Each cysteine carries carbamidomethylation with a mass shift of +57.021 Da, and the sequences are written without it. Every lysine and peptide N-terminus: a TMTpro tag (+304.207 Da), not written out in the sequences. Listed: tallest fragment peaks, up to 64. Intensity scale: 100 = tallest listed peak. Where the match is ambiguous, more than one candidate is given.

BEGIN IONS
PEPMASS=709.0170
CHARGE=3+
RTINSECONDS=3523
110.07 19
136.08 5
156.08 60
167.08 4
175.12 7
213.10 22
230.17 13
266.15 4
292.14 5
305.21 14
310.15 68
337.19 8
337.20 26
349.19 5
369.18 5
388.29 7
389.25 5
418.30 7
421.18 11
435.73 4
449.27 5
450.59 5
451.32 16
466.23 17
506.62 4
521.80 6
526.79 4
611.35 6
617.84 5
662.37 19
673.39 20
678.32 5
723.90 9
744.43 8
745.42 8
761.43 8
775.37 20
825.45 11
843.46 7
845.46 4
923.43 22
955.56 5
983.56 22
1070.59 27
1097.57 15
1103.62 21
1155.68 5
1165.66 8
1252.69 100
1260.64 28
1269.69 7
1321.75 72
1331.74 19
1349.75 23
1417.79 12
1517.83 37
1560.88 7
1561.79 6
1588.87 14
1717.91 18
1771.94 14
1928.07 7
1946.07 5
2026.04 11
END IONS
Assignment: RPDAPAASLS[Phospho]PPAAEPGH
Posterior probability: 85%
Runners-up: RPDAPAAS[Phospho]LSPPAAEPGH (confidence 15%)
Too few site-determining ions to place the modification firmly.
Mods: phosphorylation on S10; Molecular formula: C83[13C]7H143N24[15N]2O31P; Monoisotopic mass: 2124.0326 Da; Precursor error: -1.6 ppm; Bond coverage: 9 of 17; Cleavage: one end was not made by the enzyme
Explained peaks (first sequence):
- imm. H, 110.07
- y1, 156.08
- y2, 213.10
- int PPA, 266.15
- y3-H2O, 292.14
- intact tag, 305.21
- y3, 310.15
- int PPAA, 337.19
- b3++, 337.20
- int PAAE, 369.18
- y4-H2O, 421.18
- int PPAAE, 466.23
- b8-H2O++, 526.79
- b3, 673.39
- y7, 678.32
- b12-H3PO4++, 723.90
- b4, 744.43
- y8, 775.37
- a7, 955.56
- b7, 983.56
- b8, 1070.59
- b9-H2O, 1165.66
- b10-H3PO4, 1252.69
- b11-H3PO4, 1349.75
- b13-H3PO4, 1517.83
- b14-H3PO4, 1588.87
- b15-H3PO4, 1717.91

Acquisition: Sample source (organism): Mus musculus. Conditions of this sample: material: chondrocytes; extract: phosphopeptide enriched (Fe-NTA); fraction: 11. Enzymatic digestion was performed using trypsin. Acquired on Orbitrap Fusion Lumos.